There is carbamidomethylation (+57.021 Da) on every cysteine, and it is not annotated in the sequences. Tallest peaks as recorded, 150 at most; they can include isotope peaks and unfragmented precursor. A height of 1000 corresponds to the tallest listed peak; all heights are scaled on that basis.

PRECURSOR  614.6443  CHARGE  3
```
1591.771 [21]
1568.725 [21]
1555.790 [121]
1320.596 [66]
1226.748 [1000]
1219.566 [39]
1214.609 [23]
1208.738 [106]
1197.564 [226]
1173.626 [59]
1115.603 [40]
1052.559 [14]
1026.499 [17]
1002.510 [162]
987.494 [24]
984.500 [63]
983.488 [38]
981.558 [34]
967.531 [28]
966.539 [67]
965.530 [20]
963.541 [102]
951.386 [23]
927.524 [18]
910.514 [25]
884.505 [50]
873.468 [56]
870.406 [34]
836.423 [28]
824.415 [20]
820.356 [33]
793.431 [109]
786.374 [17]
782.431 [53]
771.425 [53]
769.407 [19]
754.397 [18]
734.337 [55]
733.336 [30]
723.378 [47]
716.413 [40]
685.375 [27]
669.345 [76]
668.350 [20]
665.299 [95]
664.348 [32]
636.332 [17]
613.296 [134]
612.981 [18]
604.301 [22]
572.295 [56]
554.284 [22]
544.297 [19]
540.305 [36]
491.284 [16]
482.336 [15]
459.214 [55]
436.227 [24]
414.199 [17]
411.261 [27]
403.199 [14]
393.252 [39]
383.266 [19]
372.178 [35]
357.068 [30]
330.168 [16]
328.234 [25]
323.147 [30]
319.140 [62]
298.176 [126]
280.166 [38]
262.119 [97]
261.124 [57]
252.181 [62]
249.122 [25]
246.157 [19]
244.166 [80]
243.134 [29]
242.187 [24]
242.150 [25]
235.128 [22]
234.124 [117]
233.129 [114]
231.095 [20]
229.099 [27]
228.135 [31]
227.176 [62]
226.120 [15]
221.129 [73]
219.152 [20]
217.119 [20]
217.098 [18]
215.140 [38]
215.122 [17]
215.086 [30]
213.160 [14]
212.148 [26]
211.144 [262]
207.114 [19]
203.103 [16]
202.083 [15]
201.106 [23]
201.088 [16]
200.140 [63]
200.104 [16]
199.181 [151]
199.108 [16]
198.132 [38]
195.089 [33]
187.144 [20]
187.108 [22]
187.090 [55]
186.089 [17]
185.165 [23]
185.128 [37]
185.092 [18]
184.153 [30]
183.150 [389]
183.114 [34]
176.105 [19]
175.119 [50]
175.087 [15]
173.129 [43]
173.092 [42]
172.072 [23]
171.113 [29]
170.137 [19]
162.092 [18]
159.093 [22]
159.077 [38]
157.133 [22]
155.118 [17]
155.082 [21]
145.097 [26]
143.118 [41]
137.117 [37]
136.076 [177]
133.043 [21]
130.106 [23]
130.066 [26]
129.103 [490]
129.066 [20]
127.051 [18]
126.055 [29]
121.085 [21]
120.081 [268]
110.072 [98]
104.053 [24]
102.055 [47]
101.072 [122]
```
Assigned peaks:
* 723.378 = y6+
* 824.415 = y7+
* 987.494 = y8+
* 1214.609 = y10+
* 664.348 = y11++
* 1555.790 = y13+
* 159.077 = b2+
* 137.117 = y1-H2O+
* 1197.564 = y10-NH3+
* 769.407 = y13-H2O++
* 101.072 = Q immonium
* 102.055 = E immonium
* 104.053 = M immonium
* 136.076 = Y immonium
Possible identities:
#1 TGQPMINLYTDR(+10)ETGK(+8)	30%

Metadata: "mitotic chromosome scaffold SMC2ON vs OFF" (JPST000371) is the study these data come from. The sample was sourced from Gallus gallus. The study compares the protein composition of mitotic chromosome scaffolds from chicken cells with the condensin subunit SMC2 switched on or off. It uses SILAC labelling so that both conditions are mixed and quantified within the same runs. The sample: material: mitotic chromosome scaffold; silac mix: SMC2 on versus SMC2 off. Digestion was done with trypsin. Mass spectrometer: LTQ Orbitrap Velos.